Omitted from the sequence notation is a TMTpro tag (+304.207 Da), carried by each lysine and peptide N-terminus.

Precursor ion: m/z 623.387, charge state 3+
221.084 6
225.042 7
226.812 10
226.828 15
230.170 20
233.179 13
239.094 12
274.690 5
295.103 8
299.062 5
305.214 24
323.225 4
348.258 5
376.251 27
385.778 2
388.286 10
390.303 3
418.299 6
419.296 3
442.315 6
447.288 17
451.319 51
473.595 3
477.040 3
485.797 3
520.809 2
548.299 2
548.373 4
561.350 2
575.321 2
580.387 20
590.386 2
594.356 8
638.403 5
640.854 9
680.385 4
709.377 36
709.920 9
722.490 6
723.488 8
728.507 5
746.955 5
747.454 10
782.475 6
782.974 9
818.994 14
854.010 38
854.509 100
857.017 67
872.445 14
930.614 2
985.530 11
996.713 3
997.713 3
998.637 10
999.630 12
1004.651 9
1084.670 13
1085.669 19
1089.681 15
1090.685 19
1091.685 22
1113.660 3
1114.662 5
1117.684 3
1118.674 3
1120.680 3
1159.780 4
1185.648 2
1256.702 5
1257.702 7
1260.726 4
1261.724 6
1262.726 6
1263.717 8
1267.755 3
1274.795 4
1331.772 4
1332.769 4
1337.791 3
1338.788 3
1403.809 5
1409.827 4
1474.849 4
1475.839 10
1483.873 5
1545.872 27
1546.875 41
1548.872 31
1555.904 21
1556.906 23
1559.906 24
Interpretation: AAFDYLKK, probability 0.99
PTMs: only the fixed ones
Theoretical neutral mass: 1867.1389 Da
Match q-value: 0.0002
Protein match: Dienelactone hydrolase family protein (Bd0982, Q6MP81)
Protein positions: 118-125
Species: Bdellovibrio bacteriovorus
Neutral mass: 1867.139 Da
Order not shown by the fragments: none
Annotation:
mz,ion
305.214,whole tag
348.258,a1
376.251,b1
419.296,a2
442.315,y2 2+
447.288,b2
451.319,y1
580.387,y4 2+
594.356,b3
709.377,b4
746.955,y7 2+
872.445,b5
985.530,b6
996.713,y3
997.713,y3 isotope
1274.795,y5

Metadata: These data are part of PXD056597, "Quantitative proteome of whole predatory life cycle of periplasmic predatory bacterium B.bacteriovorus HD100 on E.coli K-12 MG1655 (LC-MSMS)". The biological source of the sample is Bdellovibrio bacteriovorus HD100. Sample conditions: strain: HD100 and K-12 MG1655; material: cell pellet; genotype: wild type; medium: Ca/HEPES buffer. Proteins were digested with trypsin. Instrument for these spectra: Orbitrap Fusion Lumos.